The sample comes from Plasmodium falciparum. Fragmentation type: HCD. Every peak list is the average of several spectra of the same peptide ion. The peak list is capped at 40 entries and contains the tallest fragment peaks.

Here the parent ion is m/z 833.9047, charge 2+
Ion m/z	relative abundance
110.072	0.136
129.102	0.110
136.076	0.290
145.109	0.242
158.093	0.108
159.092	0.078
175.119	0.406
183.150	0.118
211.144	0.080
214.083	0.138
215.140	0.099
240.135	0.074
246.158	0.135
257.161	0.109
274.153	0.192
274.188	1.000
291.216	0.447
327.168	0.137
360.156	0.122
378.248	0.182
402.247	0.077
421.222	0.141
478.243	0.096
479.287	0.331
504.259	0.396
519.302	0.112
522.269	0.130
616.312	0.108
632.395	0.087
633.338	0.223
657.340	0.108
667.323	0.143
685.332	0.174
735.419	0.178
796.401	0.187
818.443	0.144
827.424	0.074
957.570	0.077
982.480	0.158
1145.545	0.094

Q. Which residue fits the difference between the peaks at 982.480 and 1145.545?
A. Gap 163.065: tyrosine (Y), residue mass 163.063.

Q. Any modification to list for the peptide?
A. Yes, list an iTRAQ 4-plex tag on the N-terminus.

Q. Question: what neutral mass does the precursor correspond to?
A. 1665.795 Da [(m/z − 1.00728) × 2].

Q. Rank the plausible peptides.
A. [iTRAQ4plex]-EFTYWYPFDVR (very strong, 99%)

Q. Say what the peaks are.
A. 136.076 is imm(Y), 145.109 is intact tag, 158.093 is y1-NH3, 159.092 is imm(W), 175.119 is y1, 246.158 is a1, 257.161 is y2-NH3, 274.153 is b1, 274.188 is y2, 360.156 is internal-PFD, 421.222 is b2, 504.259 is b3-H2O, 522.269 is b3, 616.312 is y5-NH3, 633.338 is y5, 657.340 is a4, 667.323 is b4-H2O, 685.332 is b4, 796.401 is y6, 982.480 is y7, 1145.545 is y8

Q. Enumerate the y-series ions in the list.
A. y1, y2, y5, y6, y7 and y8.

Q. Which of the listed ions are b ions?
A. b1, b2, b3 and b4.

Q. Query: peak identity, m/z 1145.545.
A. m/z 1145.545 is assigned as y8, that is, the last 8 residues (YWYPFDVR), charge 1+.